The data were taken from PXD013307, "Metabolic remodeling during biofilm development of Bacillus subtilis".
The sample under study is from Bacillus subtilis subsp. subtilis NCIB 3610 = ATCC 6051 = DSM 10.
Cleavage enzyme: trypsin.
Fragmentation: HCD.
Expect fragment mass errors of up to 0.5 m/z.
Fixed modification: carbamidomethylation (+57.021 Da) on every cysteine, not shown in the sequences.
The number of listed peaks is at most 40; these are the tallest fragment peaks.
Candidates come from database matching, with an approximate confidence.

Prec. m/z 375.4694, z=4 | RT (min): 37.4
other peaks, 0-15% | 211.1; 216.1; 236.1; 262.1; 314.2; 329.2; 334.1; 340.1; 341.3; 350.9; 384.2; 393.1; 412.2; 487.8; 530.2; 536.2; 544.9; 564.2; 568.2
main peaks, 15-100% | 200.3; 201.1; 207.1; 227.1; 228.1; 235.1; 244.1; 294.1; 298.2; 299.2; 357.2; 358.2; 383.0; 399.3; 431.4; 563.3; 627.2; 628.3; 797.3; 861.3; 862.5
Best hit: LIAINIPHPHVM[+15.9949]K, probability 0.99
Monoisotopic mass: 1497.8490 Da
Error: -0.3 ppm
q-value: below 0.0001
Order not shown by the fragments: I4-N5, M12-K13
Fragment annotation:
294.1: y2 +M[+15.9949]K
393.1: y3 +V
530.2: y4 +H
627.2: y5 +P
314.2: y5^2+
383.0: y6^2+ +H
861.3: y7 +P
431.4: y7^2+
487.8: y8^2+ +I
227.1: b2 +LI
298.2: b3 +A
544.9: y9^2+ or b10-H2O^2+
628.3: y5 isotope
862.5: y7 isotope